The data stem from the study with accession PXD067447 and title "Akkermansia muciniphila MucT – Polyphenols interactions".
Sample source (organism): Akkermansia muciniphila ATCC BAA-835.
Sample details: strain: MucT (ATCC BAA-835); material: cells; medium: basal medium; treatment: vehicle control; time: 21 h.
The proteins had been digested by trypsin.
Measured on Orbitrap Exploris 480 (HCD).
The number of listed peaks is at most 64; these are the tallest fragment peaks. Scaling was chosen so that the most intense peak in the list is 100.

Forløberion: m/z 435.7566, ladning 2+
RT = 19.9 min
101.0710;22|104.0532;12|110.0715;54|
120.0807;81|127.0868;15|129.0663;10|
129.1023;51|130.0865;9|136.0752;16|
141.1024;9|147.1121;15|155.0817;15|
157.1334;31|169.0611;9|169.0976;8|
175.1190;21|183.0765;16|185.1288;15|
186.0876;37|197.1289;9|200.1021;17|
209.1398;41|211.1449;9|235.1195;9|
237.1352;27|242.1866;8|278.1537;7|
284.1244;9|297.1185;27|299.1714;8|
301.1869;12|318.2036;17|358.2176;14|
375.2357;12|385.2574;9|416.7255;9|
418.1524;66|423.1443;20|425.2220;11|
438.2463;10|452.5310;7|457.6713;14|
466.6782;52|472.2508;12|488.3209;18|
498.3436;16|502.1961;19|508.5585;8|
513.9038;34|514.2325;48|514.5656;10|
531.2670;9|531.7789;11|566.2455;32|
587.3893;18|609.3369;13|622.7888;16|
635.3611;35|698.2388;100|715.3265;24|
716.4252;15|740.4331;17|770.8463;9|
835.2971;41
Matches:
#1 GPEVILSR (90%)
Modified residues: none
Theoretical neutral mass: 869.4971 Da
Backbone bonds with an ion: 5 of 7
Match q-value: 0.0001
Protein match: Transcription termination/antitermination protein NusA (nusA, B2UQQ4)
Position in protein: 196-203
Species: Akkermansia muciniphila
Residues the ladder does not order: G1-P2, L6-S7
Assignments:
101.0710;22 none|104.0532;12 none|110.0715;54 none|
120.0807;81 none|127.0868;15 a2|129.0663;10 none|
129.1023;51 none|130.0865;9 none|136.0752;16 none|
141.1024;9 none|147.1121;15 none|155.0817;15 b2|
157.1334;31 none|169.0611;9 none|169.0976;8 none|
175.1190;21 y1|183.0765;16 none|185.1288;15 none|
186.0876;37 none|197.1289;9 none|200.1021;17 none|
209.1398;41 none|211.1449;9 none|235.1195;9 none|
237.1352;27 none|242.1866;8 none|278.1537;7 none|
284.1244;9 b3|297.1185;27 none|299.1714;8 none|
301.1869;12 none|318.2036;17 none|358.2176;14 none|
375.2357;12 y3|385.2574;9 none|416.7255;9 none|
418.1524;66 none|423.1443;20 none|425.2220;11 none|
438.2463;10 none|452.5310;7 none|457.6713;14 none|
466.6782;52 none|472.2508;12 none|488.3209;18 y4|
498.3436;16 none|502.1961;19 none|508.5585;8 none|
513.9038;34 none|514.2325;48 none|514.5656;10 none|
531.2670;9 none|531.7789;11 none|566.2455;32 none|
587.3893;18 y5|609.3369;13 none|622.7888;16 none|
635.3611;35 none|698.2388;100 none|715.3265;24 none|
716.4252;15 y6|740.4331;17 none|770.8463;9 none|
835.2971;41 none